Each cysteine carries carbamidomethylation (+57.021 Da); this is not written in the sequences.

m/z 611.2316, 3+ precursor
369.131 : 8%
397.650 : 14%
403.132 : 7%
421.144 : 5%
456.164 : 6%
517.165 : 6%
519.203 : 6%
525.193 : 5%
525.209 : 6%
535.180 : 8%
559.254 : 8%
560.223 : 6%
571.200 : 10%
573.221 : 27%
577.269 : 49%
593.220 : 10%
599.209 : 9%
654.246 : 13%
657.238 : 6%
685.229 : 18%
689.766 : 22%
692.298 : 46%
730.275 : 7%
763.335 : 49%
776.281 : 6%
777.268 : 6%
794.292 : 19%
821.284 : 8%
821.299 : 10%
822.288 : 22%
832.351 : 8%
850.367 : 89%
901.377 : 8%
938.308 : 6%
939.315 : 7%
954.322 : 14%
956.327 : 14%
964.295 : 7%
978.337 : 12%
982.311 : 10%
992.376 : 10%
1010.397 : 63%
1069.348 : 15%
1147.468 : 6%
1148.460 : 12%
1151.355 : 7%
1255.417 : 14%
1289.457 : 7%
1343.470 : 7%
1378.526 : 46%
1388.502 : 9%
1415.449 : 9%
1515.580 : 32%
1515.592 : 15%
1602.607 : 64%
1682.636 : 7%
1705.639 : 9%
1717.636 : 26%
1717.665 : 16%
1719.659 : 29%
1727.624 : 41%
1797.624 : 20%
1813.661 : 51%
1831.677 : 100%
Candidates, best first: {"NDSHACHCSADCLER": "confident"}
PTMs: only the fixed ones; Precursor mass error: -5.6 ppm; Protein: Ectonucleotide pyrophosphatase/phosphodiesterase 2 (LOC116055694, A0A8C9XMB3); Measured neutral mass: 1830.673 Da; Residues whose order the peaks leave open: L13-R15
Peak assignments:
mz,ion
369.131,int HAC
403.132,b7-NH3^2
456.164,int SHAC
525.209,b5
535.180,b9^2
559.254,y4-H2O
573.221,y14^3
577.269,y4
654.246,y10^2
657.238,a6
685.229,b6
689.766,y11^2
692.298,y5
763.335,y6
794.292,a7
822.288,b7
832.351,y7-H2O
850.367,y7
954.322,a8
964.295,b8-H2O
982.311,b8
992.376,y8-H2O
1010.397,y8
1069.348,b9
1147.468,y9
1255.417,b11
1289.457,y10-H2O
1378.526,y11
1415.449,b12
1515.592,y12
1602.607,y13
1717.636,y14
1831.677,parent

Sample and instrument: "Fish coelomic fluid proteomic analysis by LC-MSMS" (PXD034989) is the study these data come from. Peptides were generated by digestion with trypsin. Instrument | timsTOF Pro.